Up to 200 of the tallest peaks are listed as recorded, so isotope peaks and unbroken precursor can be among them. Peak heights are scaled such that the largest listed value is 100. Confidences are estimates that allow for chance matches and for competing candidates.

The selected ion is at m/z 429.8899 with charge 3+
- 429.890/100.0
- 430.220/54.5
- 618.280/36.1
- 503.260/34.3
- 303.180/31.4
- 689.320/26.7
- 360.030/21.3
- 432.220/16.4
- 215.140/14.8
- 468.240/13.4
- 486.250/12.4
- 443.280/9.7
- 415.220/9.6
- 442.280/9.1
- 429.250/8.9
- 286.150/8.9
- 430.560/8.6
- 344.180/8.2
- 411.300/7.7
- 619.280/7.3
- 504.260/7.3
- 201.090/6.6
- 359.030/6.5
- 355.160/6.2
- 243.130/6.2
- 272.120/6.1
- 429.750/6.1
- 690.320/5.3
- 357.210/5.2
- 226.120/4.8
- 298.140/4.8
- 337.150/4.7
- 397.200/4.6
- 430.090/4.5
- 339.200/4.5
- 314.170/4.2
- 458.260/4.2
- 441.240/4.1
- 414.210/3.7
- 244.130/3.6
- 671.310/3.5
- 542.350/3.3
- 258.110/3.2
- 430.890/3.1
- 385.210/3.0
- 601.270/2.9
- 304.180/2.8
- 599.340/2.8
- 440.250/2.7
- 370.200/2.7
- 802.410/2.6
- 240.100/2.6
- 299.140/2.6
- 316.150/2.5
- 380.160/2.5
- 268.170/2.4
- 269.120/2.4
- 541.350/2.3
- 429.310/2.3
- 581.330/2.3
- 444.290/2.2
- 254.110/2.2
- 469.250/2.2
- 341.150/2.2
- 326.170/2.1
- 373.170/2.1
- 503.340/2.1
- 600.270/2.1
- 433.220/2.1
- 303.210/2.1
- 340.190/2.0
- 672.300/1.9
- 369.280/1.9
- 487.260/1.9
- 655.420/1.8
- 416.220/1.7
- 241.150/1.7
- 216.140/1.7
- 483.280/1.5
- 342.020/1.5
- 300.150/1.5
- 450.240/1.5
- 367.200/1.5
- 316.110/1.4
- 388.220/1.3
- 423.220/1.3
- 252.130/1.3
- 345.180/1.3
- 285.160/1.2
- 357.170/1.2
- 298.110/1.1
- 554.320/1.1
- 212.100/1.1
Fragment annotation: 215.14 b2+; 240.10 internal EQ-H2O; 243.13 y4-H2O++; 252.13 y4++; 258.11 internal EQ; 286.15 y2-NH3+; 303.18 y2+; 304.18 y2+ isotope; 314.17 internal LEA; 326.17 b3-H2O+; 344.18 b3+; 345.18 b3+ isotope; 385.21 internal LEAA; 414.21 y3-H2O+; 415.22 b4+; 416.22 b4+ isotope; 429.89 prec+++; 432.22 y3+; 433.22 y3+ isotope; 458.26 a5+; 468.24 b5-H2O+; 486.25 b5+; 503.26 y4+; 504.26 y4+ isotope; 581.33 b6-H2O+; 599.34 b6+; 600.27 y5-H2O+; 618.28 y5+; 619.28 y5+ isotope; 671.31 y6-H2O+; 672.30 y6-NH3+; 689.32 y6+; 690.32 y6+ isotope; 802.41 y7+
Possible sequences:
1. TLEAAIADAEQR 99%
Share of listed intensity explained: 59%
Cleavage: one end was not made by the enzyme

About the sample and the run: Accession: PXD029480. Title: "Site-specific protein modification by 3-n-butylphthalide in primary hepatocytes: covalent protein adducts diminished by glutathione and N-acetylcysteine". The origin of the sample is Rattus norvegicus. enzyme=trypsin. Spectra from Q Exactive HF-X.